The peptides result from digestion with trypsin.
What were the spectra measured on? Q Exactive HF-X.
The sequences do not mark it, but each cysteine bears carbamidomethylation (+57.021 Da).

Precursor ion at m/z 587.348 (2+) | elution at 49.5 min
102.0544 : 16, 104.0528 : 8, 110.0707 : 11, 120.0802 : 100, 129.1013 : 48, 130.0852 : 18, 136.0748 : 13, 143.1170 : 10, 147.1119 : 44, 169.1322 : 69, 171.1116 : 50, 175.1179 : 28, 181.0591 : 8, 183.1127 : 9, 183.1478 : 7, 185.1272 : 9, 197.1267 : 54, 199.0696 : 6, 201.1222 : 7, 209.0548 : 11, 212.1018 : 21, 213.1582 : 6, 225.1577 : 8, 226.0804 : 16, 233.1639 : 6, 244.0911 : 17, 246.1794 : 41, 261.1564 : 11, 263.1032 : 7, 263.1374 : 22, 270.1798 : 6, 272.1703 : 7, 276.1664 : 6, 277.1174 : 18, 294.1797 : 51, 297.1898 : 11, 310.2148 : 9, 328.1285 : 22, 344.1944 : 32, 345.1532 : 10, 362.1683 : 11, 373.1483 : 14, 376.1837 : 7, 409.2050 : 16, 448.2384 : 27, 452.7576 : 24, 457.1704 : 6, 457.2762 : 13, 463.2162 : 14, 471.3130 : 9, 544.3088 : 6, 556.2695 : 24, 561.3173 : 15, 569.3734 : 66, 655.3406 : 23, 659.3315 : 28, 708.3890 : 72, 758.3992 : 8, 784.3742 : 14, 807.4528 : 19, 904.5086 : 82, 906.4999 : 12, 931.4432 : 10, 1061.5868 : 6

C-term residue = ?
K, that is, lysine.

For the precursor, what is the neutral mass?
1172.681 Da, which is the difference m/z − 1.00728 multiplied by 2.

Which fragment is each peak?
147.1119	y(1)
246.1794	y(2)
448.2384	y(4)
561.3173	y(5)
708.3890	y(6)
807.4528	y(7)
904.5086	y(8)
452.7576	y(8)++
171.1116	b(2)
270.1798	b(3)
129.1013	y(1)-H2O
130.0852	y(1)-NH3
143.1170	a(2)
344.1944	int(PVF)
457.2762	int(PVFL)
463.2162	int(FLSD)
544.3088	int(PVFLS)
659.3315	int(PVFLSD)
120.0802	immonium F

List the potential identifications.
IGVPVFLSDVK (99%)

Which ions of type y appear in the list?
y1, y2, y4, y5, y6, y7 and y8.

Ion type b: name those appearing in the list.
b2 and b3.